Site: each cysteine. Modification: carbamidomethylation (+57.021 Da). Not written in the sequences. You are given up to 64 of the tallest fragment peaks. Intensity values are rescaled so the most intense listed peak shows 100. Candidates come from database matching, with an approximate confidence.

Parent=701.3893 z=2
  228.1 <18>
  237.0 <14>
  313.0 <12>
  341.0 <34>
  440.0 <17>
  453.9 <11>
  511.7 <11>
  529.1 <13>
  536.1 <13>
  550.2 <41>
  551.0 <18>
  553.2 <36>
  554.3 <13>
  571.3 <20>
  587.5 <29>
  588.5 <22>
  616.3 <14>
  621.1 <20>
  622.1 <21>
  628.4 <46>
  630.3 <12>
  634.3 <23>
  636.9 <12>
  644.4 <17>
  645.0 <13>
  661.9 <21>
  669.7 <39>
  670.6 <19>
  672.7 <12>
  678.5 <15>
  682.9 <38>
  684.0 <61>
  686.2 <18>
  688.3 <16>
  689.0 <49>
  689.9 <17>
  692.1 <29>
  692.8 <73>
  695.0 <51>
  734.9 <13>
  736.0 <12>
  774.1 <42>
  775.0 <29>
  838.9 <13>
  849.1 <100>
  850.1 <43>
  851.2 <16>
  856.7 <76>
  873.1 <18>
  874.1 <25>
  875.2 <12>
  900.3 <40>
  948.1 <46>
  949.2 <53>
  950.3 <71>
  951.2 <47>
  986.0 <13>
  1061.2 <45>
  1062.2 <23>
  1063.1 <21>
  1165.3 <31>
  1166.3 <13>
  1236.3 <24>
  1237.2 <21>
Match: LNILVNNAGGTTSK (99%)
PTMs: none | Elemental formula: C59H104N18O21 | Error: +1.2 ppm | Backbone bonds with an ion: 7 of 13 | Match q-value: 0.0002 | Precursor neutral mass: 1400.764 Da | Stretches of unproven order: L1-N2, G9-K14
Fragment ions: b2 (228.1); a3 (313.0); b3 (341.0); b4 (453.9); b5-NH3 (536.1); y6 (550.2); y6 13C (551.0); b5 (553.2); b5 13C (554.3); y7 (621.1); p-H2O²⁺ (692.1); y8 (734.9); y9 (849.1); y9 13C (850.1); y10 (948.1); y11 (1061.2); y11 13C (1062.2)

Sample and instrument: Protein digestion was performed with trypsin. The spectra were recorded with CID fragmentation. Fragment tolerance: 0.5 m/z.